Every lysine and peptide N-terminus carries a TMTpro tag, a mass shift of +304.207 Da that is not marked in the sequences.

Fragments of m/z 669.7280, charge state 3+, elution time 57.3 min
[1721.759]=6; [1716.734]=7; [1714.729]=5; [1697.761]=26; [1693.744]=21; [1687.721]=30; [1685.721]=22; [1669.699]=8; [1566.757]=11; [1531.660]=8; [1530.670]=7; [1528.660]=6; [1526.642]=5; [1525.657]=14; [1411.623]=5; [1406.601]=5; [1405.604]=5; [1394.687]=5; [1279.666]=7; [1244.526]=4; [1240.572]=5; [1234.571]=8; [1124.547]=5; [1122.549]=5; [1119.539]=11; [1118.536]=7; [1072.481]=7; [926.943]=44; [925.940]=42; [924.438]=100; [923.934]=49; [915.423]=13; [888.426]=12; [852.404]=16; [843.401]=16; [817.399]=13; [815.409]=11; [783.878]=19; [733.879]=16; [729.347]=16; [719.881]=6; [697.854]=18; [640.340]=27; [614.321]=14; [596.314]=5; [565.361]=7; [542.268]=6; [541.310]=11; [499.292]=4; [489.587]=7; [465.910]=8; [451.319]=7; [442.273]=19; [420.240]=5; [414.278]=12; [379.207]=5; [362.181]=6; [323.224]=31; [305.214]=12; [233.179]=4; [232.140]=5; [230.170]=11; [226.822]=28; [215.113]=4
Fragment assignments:
mz,ion
451.319,y1
565.361,y2
420.240,b1
541.310,b4(2+)
305.214,whole tag
Best hit: DKNDFTLNK - strong
Modified residues: only the fixed ones
Monoisotopic mass: 2006.1618 Da
Precursor mass error: +0.2 ppm
Neutral mass: 2006.162 Da
Order taken from the database: K2-D4, F5-L7

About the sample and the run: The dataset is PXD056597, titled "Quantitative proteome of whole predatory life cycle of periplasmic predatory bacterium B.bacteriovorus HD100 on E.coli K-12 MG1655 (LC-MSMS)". This sample is of Bdellovibrio bacteriovorus HD100 origin. The sample: strain: HD100 and K-12 MG1655; material: cell pellet; genotype: wild type; medium: Ca/HEPES buffer. Digestion protease: trypsin. Recorded on Orbitrap Fusion Lumos.